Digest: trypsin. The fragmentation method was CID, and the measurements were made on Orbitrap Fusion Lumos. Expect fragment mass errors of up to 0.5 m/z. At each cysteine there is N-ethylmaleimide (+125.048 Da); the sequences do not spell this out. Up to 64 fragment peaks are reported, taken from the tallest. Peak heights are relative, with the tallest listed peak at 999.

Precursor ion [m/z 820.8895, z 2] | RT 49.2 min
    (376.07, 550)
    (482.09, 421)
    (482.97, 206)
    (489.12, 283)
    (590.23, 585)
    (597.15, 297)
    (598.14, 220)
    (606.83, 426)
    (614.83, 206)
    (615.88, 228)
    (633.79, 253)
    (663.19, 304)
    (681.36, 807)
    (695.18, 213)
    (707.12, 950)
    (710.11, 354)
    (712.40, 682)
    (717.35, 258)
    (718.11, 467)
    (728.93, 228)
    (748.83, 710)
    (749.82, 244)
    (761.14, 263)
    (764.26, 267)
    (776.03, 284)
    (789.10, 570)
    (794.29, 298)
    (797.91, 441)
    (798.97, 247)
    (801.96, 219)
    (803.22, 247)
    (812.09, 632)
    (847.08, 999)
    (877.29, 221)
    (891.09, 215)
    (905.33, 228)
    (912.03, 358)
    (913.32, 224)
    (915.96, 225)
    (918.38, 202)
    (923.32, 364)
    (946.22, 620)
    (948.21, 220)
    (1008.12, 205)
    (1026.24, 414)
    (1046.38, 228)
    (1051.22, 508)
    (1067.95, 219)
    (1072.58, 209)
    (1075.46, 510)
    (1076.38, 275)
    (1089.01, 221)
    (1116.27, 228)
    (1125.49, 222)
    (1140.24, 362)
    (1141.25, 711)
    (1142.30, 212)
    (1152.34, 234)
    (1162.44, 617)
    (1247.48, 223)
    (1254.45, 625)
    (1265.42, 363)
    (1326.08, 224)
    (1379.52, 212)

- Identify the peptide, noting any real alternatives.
  1. ISDYSEVEQTLNSR (very strong, 99%)

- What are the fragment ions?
  y3 376.07 | y4 489.12 | y5 590.23 | y6 718.11 | y7 847.08 | y8 946.22 | y9 1075.46 | y10 1162.44 | y11^2 663.19 | y13^2 764.26 | b6 695.18 | b7 794.29 | b8 923.32 | b9 1051.22 | b10 1152.34 | b11 1265.42 | b12 1379.52 | b8-H2O 905.33 | b11-H2O 1247.48 | prec-H2O^2 812.09 | y9 13C 1076.38

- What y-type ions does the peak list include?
  y3, y4, y5, y6, y7, y8, y9, y10, y11 and y13.

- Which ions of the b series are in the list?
  b6, b7, b8, b9, b10, b11 and b12.

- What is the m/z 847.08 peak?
  m/z 847.08 = y7; the last 7 residues (EQTLNSR), charge 1+.

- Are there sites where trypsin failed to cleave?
  Zero missed sites.